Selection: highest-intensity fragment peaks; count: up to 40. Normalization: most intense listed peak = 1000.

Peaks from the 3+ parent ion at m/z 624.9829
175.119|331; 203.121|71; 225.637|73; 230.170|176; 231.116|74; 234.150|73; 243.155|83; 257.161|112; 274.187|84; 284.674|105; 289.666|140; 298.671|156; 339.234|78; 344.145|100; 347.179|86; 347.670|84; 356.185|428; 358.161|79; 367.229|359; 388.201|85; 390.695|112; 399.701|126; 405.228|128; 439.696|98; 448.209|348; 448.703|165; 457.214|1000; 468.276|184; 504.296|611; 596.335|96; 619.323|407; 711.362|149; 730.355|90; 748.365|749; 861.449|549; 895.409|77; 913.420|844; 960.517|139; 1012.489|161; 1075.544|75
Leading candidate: [+229.1629]-HTQDSDVIEDVMVR - confident
Molecular formula: C75[13C]4H130N21[15N]O28S; Precursor error: +1.0 ppm; Share of listed intensity explained: 96%; Source protein: Endonuclease domain containing 1 (Endod1, D3ZIP8); Taxon: Rattus norvegicus; Observed mass: 1871.927 Da
Fragment annotation:
- 175.119: y1
- 203.121: internal-VM-CO
- 225.637: b2-H2O²⁺
- 230.170: cleaved tag
- 231.116: internal-VM
- 257.161: y2-NH3
- 274.187: y2
- 289.666: b3-H2O²⁺
- 298.671: b3²⁺
- 339.234: a1
- 344.145: internal-EDV
- 347.179: b4-H2O²⁺
- 347.670: b4-NH3²⁺
- 356.185: b4²⁺
- 358.161: internal-IED
- 367.229: b1
- 388.201: y3-NH3
- 390.695: b5-H2O²⁺
- 399.701: b5²⁺
- 405.228: y3
- 448.209: b6-H2O²⁺
- 448.703: b6-NH3²⁺
- 457.214: b6²⁺
- 468.276: b2
- 504.296: y4
- 596.335: b3
- 619.323: y5
- 711.362: b4
- 730.355: y6-H2O
- 748.365: y6
- 861.449: y7
- 895.409: b6-H2O
- 913.420: b6
- 960.517: y8
- 1012.489: b7
- 1075.544: y9

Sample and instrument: The sample was prepared from Rattus norvegicus. Enzymatic digestion was performed using trypsin. Fragment spectra were generated by HCD and measured on Q Exactive.